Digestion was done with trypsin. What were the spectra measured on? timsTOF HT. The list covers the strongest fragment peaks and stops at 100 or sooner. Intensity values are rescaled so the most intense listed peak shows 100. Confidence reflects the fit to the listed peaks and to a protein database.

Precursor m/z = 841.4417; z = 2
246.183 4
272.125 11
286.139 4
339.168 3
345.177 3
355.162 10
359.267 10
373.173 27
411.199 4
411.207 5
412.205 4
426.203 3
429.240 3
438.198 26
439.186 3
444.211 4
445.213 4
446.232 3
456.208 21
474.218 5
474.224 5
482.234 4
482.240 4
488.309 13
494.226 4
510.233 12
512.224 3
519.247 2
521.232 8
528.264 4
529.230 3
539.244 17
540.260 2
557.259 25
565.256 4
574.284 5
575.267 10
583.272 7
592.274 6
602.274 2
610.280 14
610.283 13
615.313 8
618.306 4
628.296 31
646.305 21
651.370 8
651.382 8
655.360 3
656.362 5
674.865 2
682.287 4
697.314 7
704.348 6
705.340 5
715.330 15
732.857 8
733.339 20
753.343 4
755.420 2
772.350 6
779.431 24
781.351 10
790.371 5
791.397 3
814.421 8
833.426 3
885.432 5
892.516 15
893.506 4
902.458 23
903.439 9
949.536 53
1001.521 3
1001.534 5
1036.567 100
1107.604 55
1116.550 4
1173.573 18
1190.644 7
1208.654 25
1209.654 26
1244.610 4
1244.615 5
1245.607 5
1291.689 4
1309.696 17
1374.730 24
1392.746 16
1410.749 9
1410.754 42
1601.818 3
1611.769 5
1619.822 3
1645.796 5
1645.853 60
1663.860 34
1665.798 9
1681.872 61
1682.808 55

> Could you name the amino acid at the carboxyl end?
K, that is, lysine.

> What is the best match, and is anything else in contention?
DGVTTTASGLQYEIVK (confidence 99%)

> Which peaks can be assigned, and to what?
y2 at 246.183, b3 at 272.125, a4 at 345.177, b4-H2O at 355.162, y3 at 359.267, b4 at 373.173, b5-H2O at 456.208, b5 at 474.218, y4 at 488.309, b6-H2O at 557.259, b6 at 575.267, a7 at 618.306, b7-H2O at 628.296, b7 at 646.305, y5 at 651.370, y12²⁺ at 655.360, a8 at 705.340, b8-H2O at 715.330, b8 at 733.339, y14²⁺ at 755.420, b9-H2O at 772.350, y6 at 779.431, b10-H2O at 885.432, y7 at 892.516, b10 at 903.439, y8 at 949.536, y9 at 1036.567, y10 at 1107.604, y11-H2O at 1190.644, y11 at 1208.654, y11 isotope at 1209.654, y12-H2O at 1291.689, y12 at 1309.696, y13-H2O at 1392.746, y13 at 1410.749, p at 1681.872

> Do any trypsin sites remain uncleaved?
Missed cleavages: none.

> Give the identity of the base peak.
The ion y9 accounts for m/z 1036.567: the last 9 residues (SGLQYEIVK), charge 1+.